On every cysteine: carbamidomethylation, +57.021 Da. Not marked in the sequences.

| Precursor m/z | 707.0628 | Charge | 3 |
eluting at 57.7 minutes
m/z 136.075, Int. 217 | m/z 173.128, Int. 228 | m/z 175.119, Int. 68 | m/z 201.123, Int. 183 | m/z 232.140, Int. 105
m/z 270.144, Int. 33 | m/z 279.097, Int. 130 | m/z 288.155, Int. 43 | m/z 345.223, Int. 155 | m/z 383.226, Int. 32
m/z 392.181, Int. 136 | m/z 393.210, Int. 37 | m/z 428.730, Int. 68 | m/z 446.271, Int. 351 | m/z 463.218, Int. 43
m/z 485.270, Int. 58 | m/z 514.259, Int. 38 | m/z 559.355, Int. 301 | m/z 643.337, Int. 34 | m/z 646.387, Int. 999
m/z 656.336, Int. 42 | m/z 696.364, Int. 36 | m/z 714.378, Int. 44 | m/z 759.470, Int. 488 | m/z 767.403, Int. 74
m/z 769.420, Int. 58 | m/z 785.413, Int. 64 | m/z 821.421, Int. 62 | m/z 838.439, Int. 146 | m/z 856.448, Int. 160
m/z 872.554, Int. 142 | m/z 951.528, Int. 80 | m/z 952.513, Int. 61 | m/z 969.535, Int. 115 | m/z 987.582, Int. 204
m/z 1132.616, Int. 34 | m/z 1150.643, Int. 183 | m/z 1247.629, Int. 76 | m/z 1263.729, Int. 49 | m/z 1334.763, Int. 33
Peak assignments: 175.119 -> y1 +R; 232.140 -> y2 +G; 345.223 -> y3 +L; 446.271 -> y4 +T; 559.355 -> y5 +I; 646.387 -> y6 +S; 759.470 -> y7 +L; 872.554 -> y8 +L; 987.582 -> y9 +D; 1150.643 -> y10 +Y; 1263.729 -> y11 +I; 1334.763 -> y12 +A; 201.123 -> b2 +TV; 288.155 -> b3 +S; 643.337 -> b6 +LQN; 714.378 -> b7 +A; 785.413 -> b8 +A; 856.448 -> b9 +A; 969.535 -> b10 +I; 1247.629 -> b12 +YD; 270.144 -> b3-H2O; 383.226 -> b4-H2O; 696.364 -> b7-H2O; 767.403 -> b8-H2O; 838.439 -> b9-H2O; 951.528 -> b10-H2O; 952.513 -> b10-NH3; 173.128 -> a2; 279.097 -> int(YD); 392.181 -> int(IYD); 463.218 -> int(AIYD); 136.075 -> immonium Y
Ranking:
* TVSLQNAAAIYDLLSITLGR, probability 99%
Modified residues: none | Molecular formula: C94H159N25O30 | Calculated monoisotopic mass: 2118.1685 Da | Cleavages seen: 16 of 19 | Taxon: Homo sapiens | Precursor neutral mass: 2118.167 Da

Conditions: Species of origin: Homo sapiens. Protease for the digest: trypsin. Fragmentation: HCD.